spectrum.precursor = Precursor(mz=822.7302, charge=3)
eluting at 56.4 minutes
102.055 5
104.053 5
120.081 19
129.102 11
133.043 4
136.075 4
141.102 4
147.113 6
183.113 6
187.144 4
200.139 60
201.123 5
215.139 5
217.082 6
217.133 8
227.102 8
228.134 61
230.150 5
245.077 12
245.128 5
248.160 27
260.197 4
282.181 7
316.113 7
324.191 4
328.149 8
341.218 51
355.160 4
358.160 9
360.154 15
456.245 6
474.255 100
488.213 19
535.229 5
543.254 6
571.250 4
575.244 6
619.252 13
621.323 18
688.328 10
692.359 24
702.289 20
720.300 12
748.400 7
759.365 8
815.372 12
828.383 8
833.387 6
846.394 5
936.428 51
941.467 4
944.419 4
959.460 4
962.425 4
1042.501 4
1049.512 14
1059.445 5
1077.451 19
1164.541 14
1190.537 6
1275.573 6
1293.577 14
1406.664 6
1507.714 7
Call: NLIPFDQMTIEDLN(+0.98)EAFPETK, confident, 98%
PTMs: deamidation on N14 | Molecular formula: C110H168N24O38S | Mass error: +0.6 ppm | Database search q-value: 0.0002 | Taxon: Homo sapiens | Order not fixed by the main ion series: N1-L2, P4-M8, N14-E15, P18-E19
Annotation: 102.055 [Imm-E], 104.053 [Imm-M], 120.081 [Imm-F], 129.102 [y1-H2O], 147.113 [y1], 187.144 [internal TI-CO], 200.139 [a2], 215.139 [internal TI], 217.082 [internal ED-CO], 217.133 [internal PF-CO], 227.102 [internal PE], 228.134 [b2], 230.150 [y2-H2O], 245.077 [internal ED], 245.128 [internal PF], 248.160 [y2], 316.113 [internal N(+0.98)EA], 324.191 [b3-NH3], 328.149 [internal PET], 341.218 [b3], 358.160 [internal IED], 360.154 [internal PFD], 456.245 [y4-H2O], 474.255 [y4], 488.213 [internal PFDQ], 619.252 [internal PFDQM], 621.323 [y5], 692.359 [y6], 720.300 [internal PFDQMT], 936.428 [y8], 959.460 [b8], 1042.501 [b9-H2O], 1049.512 [y9], 1164.541 [y10], 1275.573 [y11-H2O], 1293.577 [y11], 1406.664 [y12], 1507.714 [y13]

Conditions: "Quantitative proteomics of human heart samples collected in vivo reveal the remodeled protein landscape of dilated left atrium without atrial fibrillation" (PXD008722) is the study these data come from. The sample comes from Homo sapiens. Conditions of this sample: material: right atrium biopsy; clinical group: mitral valve regurgitation; fraction: 12. The digestion used trypsin. The measurements used Q Exactive as the mass spectrometer and HCD for fragmentation.